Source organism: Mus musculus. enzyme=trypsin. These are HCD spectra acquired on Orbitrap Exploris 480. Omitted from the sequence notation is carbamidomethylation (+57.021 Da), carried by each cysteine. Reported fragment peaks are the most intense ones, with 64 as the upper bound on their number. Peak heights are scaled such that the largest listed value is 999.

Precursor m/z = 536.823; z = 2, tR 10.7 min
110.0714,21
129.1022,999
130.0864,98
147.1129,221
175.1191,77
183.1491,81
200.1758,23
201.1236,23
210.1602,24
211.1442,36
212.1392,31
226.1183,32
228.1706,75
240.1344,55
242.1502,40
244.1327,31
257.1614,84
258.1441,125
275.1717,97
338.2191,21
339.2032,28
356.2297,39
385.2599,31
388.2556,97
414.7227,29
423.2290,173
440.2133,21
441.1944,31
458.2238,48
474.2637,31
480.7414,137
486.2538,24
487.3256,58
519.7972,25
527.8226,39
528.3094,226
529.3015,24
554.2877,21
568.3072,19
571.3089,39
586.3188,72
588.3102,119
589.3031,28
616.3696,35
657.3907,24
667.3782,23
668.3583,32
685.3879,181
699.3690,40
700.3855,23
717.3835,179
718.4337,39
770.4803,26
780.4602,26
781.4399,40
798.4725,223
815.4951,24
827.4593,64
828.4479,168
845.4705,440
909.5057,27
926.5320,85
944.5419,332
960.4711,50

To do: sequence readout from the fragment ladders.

Charge 2+ and m/z 536.823 put the neutral mass of the precursor at 1071.631 Da.

y series, reading in from the C-terminus, initial value water plus a proton (19.018):
y1 147.1129: +128.0951 = K
y2 275.1717: +128.0588 = Q
y3 388.2556: +113.0839 = L/I
y4 487.3256: +99.0700 = V
y5 616.3696: +129.0440 = E
y7 845.4705: +229.1009 = a gap that could be Q + T
y8 944.5419: +99.0714 = V
Final y -> MH+: 128.10 = K

b ladder as read from the N-terminus, with a proton (1.007) as the base:
b2 228.1706: +227.1633 = a gap that could be K + V
b3 356.2297: +128.0591 = Q
b5 586.3188: +230.0891 = a gap that could be E + T, or M + V
b6 685.3879: +99.0691 = V
b7 798.4725: +113.0846 = L/I
b8 926.5320: +128.0595 = Q
Subtracting water and the last b ion from MH+: 128.10 = K

The complement of y 616.3696 lies 101.05 from b 356.2297: T

The spectrum is assigned to KVQTEVLQK, calculated mass 1071.629 Da. The mass differences alone cannot distinguish L from I.

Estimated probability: 0.99
Explained peaks:
129.1022 y1-H2O
130.0864 y1-NH3
147.1129 y1
200.1758 a2
210.1602 b2-H2O
211.1442 b2-NH3
228.1706 b2
242.1502 LQ internal
257.1614 y2-H2O
258.1441 y2-NH3
275.1717 y2
338.2191 b3-H2O
339.2032 b3-NH3
356.2297 b3
388.2556 y3
414.7227 y7-NH3++
458.2238 VQTE internal
487.3256 y4
528.3094 prec-NH3++
568.3072 b5-H2O
586.3188 b5
616.3696 y5
657.3907 a6
667.3782 b6-H2O
668.3583 b6-NH3
685.3879 b6
700.3855 y6-NH3
770.4803 a7
780.4602 b7-H2O
781.4399 b7-NH3
798.4725 b7
827.4593 y7-H2O
828.4479 y7-NH3
845.4705 y7
909.5057 b8-NH3
926.5320 b8
944.5419 y8
Likely co-fragmented peptide: LDKENAIDR/2 at m/z 537.28, with y1 175.1191, y4 474.2637, b4 486.2538, y5 588.3102, y8 960.4711